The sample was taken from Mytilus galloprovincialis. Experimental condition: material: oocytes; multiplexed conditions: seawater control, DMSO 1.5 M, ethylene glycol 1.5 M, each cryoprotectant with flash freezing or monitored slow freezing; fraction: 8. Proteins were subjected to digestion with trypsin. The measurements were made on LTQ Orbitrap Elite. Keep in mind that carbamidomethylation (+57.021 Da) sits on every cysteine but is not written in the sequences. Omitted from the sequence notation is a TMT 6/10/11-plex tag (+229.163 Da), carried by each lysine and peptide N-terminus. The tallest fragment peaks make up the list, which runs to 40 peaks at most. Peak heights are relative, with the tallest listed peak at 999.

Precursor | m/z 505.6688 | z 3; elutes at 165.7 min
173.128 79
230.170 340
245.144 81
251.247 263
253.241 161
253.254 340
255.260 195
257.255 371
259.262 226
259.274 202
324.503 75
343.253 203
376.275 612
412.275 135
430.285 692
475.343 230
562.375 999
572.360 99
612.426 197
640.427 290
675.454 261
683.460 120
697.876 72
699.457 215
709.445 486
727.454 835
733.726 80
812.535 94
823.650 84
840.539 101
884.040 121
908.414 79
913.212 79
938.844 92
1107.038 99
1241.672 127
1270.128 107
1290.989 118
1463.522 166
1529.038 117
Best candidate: LSPLSILSVK (0.99)
Theoretical neutral mass: 1513.9849 Da | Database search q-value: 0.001 | Neutral mass: 1513.985 Da | Order not shown by the fragments: P3-L4
Explained peaks:
230.170  intact tag
343.253  b1+
376.275  y1+
412.275  b2-H2O+
430.285  b2+
475.343  y2+
562.375  y3+
612.426  a4+
640.427  b4+
675.454  y4+
699.457  a5+
709.445  b5-H2O+
727.454  b5+
840.539  b6+